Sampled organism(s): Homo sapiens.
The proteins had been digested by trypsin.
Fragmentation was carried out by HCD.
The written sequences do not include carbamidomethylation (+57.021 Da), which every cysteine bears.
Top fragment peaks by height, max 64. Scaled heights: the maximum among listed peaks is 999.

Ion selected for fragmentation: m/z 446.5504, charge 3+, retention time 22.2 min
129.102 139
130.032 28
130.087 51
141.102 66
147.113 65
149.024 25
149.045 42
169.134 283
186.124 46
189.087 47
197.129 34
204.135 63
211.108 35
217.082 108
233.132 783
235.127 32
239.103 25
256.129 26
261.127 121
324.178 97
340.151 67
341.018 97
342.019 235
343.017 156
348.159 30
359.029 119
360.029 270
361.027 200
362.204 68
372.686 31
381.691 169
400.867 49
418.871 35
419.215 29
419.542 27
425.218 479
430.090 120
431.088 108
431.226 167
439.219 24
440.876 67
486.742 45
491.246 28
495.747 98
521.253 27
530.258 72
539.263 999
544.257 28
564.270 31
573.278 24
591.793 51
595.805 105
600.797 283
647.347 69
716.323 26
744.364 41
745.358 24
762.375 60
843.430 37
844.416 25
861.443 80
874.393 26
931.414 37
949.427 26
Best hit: M(ox)ISEVDREGTGK
Assignment confidence: 99%
Also possible: none close
PTMs: oxidation on M1; Monoisotopic mass: 1336.6293 Da; Protein match: Centrin-1 (CETN1, Q12798); Location: 72-83; Taxon: Homo sapiens; Stretches of unproven order: G9-T10
Fragment assignments:
m/z 129.102: y1-H2O
m/z 130.087: y1-NH3
m/z 147.113: y1
m/z 186.124: y2-H2O
m/z 189.087: int SE-CO
m/z 197.129: b2-CH4SO
m/z 204.135: y2
m/z 217.082: int SE
m/z 233.132: a2
m/z 261.127: b2
m/z 324.178: y6 2+
m/z 348.159: b3
m/z 362.204: y4
m/z 372.686: y7-H2O 2+
m/z 381.691: y7 2+
m/z 425.218: parent-CH4SO 3+
m/z 431.226: y8 2+
m/z 440.876: parent-NH3 3+
m/z 486.742: y9-H2O 2+
m/z 491.246: y5
m/z 495.747: y9 2+
m/z 530.258: y10-H2O 2+
m/z 539.263: y10 2+
m/z 595.805: y11 2+
m/z 647.347: y6
m/z 744.364: y7-H2O
m/z 762.375: y7
m/z 843.430: y8-H2O
m/z 844.416: y8-NH3
m/z 861.443: y8